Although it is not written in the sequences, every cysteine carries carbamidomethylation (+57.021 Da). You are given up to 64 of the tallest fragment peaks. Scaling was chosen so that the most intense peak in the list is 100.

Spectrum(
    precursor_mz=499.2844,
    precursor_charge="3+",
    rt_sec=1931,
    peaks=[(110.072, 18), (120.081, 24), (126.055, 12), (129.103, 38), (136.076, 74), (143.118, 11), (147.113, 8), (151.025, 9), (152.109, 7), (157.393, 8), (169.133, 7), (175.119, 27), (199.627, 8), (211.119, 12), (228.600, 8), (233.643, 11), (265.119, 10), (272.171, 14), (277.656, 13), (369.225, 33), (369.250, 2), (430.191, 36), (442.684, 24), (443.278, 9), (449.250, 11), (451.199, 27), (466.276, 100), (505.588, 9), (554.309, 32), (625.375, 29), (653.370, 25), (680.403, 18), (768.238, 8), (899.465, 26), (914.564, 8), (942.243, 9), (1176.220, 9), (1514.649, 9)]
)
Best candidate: ARTPQVYTIPPPR
Match confidence: 99%
Molecular formula: C68H110N20O18
Calculated mass: 1494.8307 Da
Error: +0.4 ppm
Measured neutral mass: 1494.831 Da
Explained peaks: 175.119 is y1, 272.171 is y2, 369.225 is y3, 466.276 is y4, 233.643 is y4²⁺, 680.403 is y6, 554.309 is b5, 277.656 is b5²⁺, 653.370 is b6, 449.250 is y4-NH3, 211.119 is b2-NH3, 899.465 is b8-H2O, 625.375 is a6, 265.119 is YT internal, 136.076 is imm(Y)

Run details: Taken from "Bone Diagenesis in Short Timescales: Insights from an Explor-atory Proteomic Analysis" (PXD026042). The sample originates from Rattus rattus. Protease for the digest: trypsin. Spectra were acquired on Q Exactive HF.